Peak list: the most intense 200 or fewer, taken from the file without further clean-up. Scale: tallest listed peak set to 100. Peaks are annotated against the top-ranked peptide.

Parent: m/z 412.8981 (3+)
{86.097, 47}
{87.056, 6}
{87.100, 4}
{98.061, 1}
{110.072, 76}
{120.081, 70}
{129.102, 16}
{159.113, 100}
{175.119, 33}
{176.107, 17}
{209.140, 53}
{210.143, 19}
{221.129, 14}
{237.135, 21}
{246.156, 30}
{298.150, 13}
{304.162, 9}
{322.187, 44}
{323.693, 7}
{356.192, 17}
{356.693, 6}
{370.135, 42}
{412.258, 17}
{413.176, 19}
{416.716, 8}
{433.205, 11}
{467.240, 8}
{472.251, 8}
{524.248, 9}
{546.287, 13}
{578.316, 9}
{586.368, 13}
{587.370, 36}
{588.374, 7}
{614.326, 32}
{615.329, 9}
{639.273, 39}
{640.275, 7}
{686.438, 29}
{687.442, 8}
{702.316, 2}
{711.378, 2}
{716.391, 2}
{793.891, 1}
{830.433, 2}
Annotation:
  110.072 imm. H
  86.097 imm. L/I
  175.119 y1
  546.287 y4
  433.205 y3
  304.162 y2
  578.316 b5
  87.056 imm. N
  87.100 imm. L/I 13C
  716.391 y6
  830.433 y7
Proposed peptide: RHLNGLLEER
Probability correct: 99%
Mods: none | Chemical formula: C52H89N19O16 | Monoisotopic mass: 1235.6735 Da | Error: -0.8 ppm | Intensity explained: 22% | Backbone bonds with an ion: 7 of 9 | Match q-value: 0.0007 | Protein: Chromosome-associated kinesin KIF4 (Kif4, P33174) | Position in protein: 763-772 | Organism: Mus musculus | Precursor neutral mass: 1235.672 Da | Stretches of unproven order: R1-L3

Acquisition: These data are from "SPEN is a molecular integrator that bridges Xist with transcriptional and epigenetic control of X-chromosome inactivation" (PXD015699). Sample source (organism): Mus musculus. Conditions of this sample: material: nuclear extract; extract: GFP-trap immunoprecipitate. Proteins were cut into peptides with trypsin. Acquired on Q Exactive HF-X with HCD.